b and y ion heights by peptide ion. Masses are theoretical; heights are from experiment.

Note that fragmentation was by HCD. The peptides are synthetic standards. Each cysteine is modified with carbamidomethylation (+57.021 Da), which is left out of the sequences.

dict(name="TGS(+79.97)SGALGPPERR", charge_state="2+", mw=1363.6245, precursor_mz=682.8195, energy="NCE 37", data=[(159.076,110,"b2"),(175.119,1000,"y1"),(331.220,740,"y2"),(356.198,300,"y6²⁺"),(412.741,260,"y7²⁺"),(448.259,100,"y8²⁺"),(460.263,50,"y3"),(476.770,200,"y9²⁺"),(520.286,710,"y10²⁺"),(557.315,70,"y4"),(654.368,320,"y5"),(711.390,520,"y6"),(824.474,130,"y7"),(895.511,70,"y8"),(952.532,140,"y9")])

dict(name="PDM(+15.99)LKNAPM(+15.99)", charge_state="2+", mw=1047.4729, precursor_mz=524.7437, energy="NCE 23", data=[(166.053,824,"y1"),(213.087,147,"b2"),(263.106,1000,"y2"),(334.143,118,"y3"),(360.122,177,"b3"),(442.221,265,"b8²⁺"),(473.206,88,"b4"),(576.281,206,"y5"),(601.301,59,"b5"),(689.365,147,"y6"),(715.344,118,"b6"),(786.381,706,"b7"),(836.400,206,"y7"),(951.427,235,"y8")])

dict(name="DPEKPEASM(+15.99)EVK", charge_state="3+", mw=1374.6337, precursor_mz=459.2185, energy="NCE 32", data=[(147.113,505,"y1"),(213.087,161,"b2"),(246.181,473,"y2"),(305.149,151,"y5²⁺"),(342.130,107,"b3"),(375.224,140,"y3"),(453.715,602,"y8²⁺"),(517.763,236,"y9²⁺"),(522.259,236,"y4"),(582.284,301,"y10²⁺"),(609.291,581,"y5"),(630.811,194,"y11²⁺"),(680.328,473,"y6"),(809.371,151,"y7"),(906.424,1000,"y8")])

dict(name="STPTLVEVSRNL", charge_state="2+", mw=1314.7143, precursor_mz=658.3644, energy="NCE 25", data=[(189.087,60,"b2"),(246.145,40,"y2"),(387.187,20,"b4"),(402.246,30,"y3"),(489.278,70,"y4"),(500.271,40,"b5"),(564.325,1000,"y10²⁺"),(588.346,90,"y5"),(592.817,10,"b11²⁺"),(599.340,30,"b6"),(614.848,20,"y11²⁺"),(717.389,190,"y6"),(816.457,230,"y7"),(827.451,10,"b8"),(929.541,70,"y8"),(1030.589,40,"y9"),(1070.584,30,"b10"),(1127.642,100,"y10")])

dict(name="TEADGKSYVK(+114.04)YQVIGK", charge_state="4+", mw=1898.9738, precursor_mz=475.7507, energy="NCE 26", data=[(147.113,100,"y1"),(204.134,620,"y2"),(208.647,20,"y4²⁺"),(231.098,1000,"b2"),(272.676,20,"y5²⁺"),(301.643,20,"b6²⁺"),(302.135,90,"b3"),(317.218,530,"y3"),(354.208,60,"y6²⁺"),(398.531,80,"b10³⁺"),(416.287,580,"y4"),(417.162,140,"b4"),(426.690,20,"b8²⁺"),(452.886,60,"b11³⁺"),(474.183,20,"b5"),(475.277,440,"y7²⁺"),(495.280,160,"y12³⁺"),(524.811,110,"y8²⁺"),(528.595,50,"b13³⁺"),(533.623,90,"y13³⁺"),(544.345,370,"y5"),(557.302,790,"y14³⁺"),(597.293,30,"b10²⁺"),(600.316,80,"y15³⁺"),(602.278,30,"b6"),(606.343,50,"y9²⁺"),(649.859,60,"y10²⁺"),(678.825,20,"b11²⁺"),(707.409,620,"y6"),(713.906,50,"y11²⁺"),(742.417,200,"y12²⁺"),(792.389,50,"b13²⁺"),(799.930,220,"y13²⁺"),(852.373,70,"b8"),(949.547,110,"y7"),(951.442,60,"b9"),(1048.615,10,"y8")])

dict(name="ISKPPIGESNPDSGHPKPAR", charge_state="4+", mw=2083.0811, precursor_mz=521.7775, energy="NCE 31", data=[(175.119,40,"y1"),(201.123,90,"b2"),(262.166,20,"b5²⁺"),(284.682,50,"y5²⁺"),(343.209,100,"y3"),(353.211,20,"y6²⁺"),(354.521,170,"y10³⁺"),(411.740,20,"b8²⁺"),(425.238,240,"y8²⁺"),(455.256,20,"b9²⁺"),(471.304,10,"y4"),(482.752,100,"y9²⁺"),(512.277,20,"b10²⁺"),(523.324,20,"b5"),(531.278,770,"y10²⁺"),(553.613,50,"y16³⁺"),(568.357,350,"y5"),(585.964,1000,"y17³⁺"),(588.299,100,"y11²⁺"),(618.317,20,"b12²⁺"),(628.662,130,"y18³⁺"),(631.815,140,"y12²⁺"),(636.408,20,"b6"),(657.673,160,"y19³⁺"),(690.344,10,"b14²⁺"),(696.337,40,"y13²⁺"),(705.415,20,"y6"),(724.847,160,"y14²⁺"),(781.390,20,"y15²⁺"),(829.916,70,"y16²⁺"),(849.469,20,"y8"),(878.442,100,"y17²⁺"),(909.504,30,"b9"),(1023.547,20,"b10"),(1061.549,40,"y10")])

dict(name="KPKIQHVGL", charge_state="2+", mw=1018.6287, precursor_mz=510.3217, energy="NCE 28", data=[(132.102,80,"y1"),(189.123,120,"y2"),(226.155,180,"b2"),(288.192,150,"y3"),(366.729,270,"b6²⁺"),(416.264,1000,"b7²⁺"),(425.251,110,"y4"),(444.774,320,"b8²⁺"),(446.274,250,"y8²⁺"),(553.309,90,"y5"),(666.393,50,"y6"),(732.452,340,"b6"),(794.488,210,"y7"),(891.541,480,"y8")])